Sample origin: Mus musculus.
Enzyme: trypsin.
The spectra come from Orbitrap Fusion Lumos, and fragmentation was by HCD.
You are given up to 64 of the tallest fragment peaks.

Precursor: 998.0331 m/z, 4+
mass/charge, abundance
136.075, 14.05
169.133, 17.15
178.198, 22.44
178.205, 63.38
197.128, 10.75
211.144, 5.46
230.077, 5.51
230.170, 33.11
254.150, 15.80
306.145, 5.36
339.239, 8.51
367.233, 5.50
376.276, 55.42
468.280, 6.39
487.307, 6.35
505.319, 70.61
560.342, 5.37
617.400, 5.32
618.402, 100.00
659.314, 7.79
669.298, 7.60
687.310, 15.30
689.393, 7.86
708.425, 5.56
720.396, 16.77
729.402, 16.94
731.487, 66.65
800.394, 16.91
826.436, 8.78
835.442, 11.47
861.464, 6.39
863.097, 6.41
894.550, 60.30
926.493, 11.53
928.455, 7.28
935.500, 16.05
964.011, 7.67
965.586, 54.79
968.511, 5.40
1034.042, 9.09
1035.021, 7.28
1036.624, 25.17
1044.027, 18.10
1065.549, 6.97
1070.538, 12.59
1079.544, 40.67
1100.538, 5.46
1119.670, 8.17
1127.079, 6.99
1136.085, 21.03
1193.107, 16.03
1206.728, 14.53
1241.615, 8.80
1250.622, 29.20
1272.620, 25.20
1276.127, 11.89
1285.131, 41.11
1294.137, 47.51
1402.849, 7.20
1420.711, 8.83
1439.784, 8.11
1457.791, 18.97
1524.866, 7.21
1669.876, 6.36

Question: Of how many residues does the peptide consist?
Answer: Peptide length = 33 residues.

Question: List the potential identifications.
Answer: ESGYLHIQATK(+229.16)PDTVGC(+57.02)ALNDSPVGLAAYILEK(+229.16) (confidence 99%)

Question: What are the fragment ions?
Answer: [(136.075, "Imm-Y"), (169.133, "PV-CO internal"), (197.128, "PV internal"), (230.077, "ND internal"), (230.170, "intact tag"), (254.150, "PVG internal"), (306.145, "AAY internal"), (367.233, "PVGL internal"), (376.276, "y1"), (487.307, "y2-H2O"), (505.319, "y2"), (618.402, "y3"), (659.314, "a6"), (669.298, "b6-H2O"), (687.310, "b6"), (720.396, "b11-H2O 2+"), (729.402, "b11 2+"), (731.487, "y4"), (800.394, "b7"), (826.436, "b13-H2O 2+"), (835.442, "b13 2+"), (863.097, "b22 3+"), (894.550, "y5"), (926.493, "b15-H2O 2+"), (928.455, "b8"), (935.500, "b15 2+"), (964.011, "b16 2+"), (965.586, "y6"), (1035.021, "b17-H2O 2+"), (1036.624, "y7"), (1044.027, "b17 2+"), (1070.538, "b18-H2O 2+"), (1079.544, "b18 2+"), (1100.538, "b10"), (1127.079, "b19-H2O 2+"), (1136.085, "b19 2+"), (1193.107, "b20 2+"), (1206.728, "y9"), (1241.615, "b21-H2O 2+"), (1250.622, "b21 2+"), (1285.131, "b22-H2O 2+"), (1294.137, "b22 2+"), (1402.849, "y11"), (1420.711, "b25 2+"), (1439.784, "b11-H2O"), (1457.791, "b11"), (1669.876, "b13")]

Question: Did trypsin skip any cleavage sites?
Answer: No missed cleavages.

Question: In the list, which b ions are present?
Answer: b6, b7, b8, b10, b11, b13, b15, b16, b17, b18, b19, b20, b21, b22 and b25.

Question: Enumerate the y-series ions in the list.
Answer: y1, y2, y3, y4, y5, y6, y7, y9 and y11.

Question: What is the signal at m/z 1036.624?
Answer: mz=1036.624; ion=y7; description=the last 7 residues (AAYILEK), charge 1+